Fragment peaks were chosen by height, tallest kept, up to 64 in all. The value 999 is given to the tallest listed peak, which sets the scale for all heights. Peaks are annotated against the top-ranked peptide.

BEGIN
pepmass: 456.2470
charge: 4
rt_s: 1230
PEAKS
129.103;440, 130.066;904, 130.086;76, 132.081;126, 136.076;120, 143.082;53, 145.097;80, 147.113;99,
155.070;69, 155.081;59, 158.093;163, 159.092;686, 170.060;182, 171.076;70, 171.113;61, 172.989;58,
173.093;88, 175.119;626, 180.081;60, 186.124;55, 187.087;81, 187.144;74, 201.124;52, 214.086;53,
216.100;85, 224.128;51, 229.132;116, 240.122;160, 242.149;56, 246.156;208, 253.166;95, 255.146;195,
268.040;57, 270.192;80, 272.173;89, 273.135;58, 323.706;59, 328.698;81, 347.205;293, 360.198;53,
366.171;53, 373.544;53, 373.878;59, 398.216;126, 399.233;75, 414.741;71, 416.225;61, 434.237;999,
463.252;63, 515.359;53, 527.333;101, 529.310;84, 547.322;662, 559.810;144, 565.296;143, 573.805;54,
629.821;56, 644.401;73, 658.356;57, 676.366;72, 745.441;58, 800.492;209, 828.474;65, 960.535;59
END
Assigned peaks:
175.119: y1 +R
246.156: y2 +A
347.205: y3 +T
434.237: y4 +S
547.322: y5 +L
676.366: y6 +E
270.192: b2 +LR
399.233: b3 +E
527.333: b4 +K
745.441: b6 +FA
960.535: b8 +TN
573.805: b9++ +W
158.093: y1-NH3
229.132: y2-NH3
416.225: y4-H2O
529.310: y5-H2O
658.356: y6-H2O
253.166: b2-NH3
328.698: b5-H2O++
828.474: b7-H2O
414.741: b7-H2O++
565.296: b9-NH3++
629.821: b10-NH3++
145.097: internal AT-CO
155.081: internal AT-H2O
173.093: internal AT
201.124: internal LS
216.100: internal TN
159.092: Imm-W
Leading candidate: LREKFATNWELSTAR (confidence 0.99)
Mods: none; Chemical formula: C81H128N24O24; Error: +3.0 ppm

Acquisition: Species: Nitrospira moscoviensis. Recorded for this sample: strain: M-1; genome: NZ_CP011801.1; material: cells; medium: NOB mineral salts medium with nitrite; setting: membrane bioreactor, steady state; extract: membrane protein fraction (DDM solubilised). Proteins were digested with trypsin. Data were collected on Q Exactive.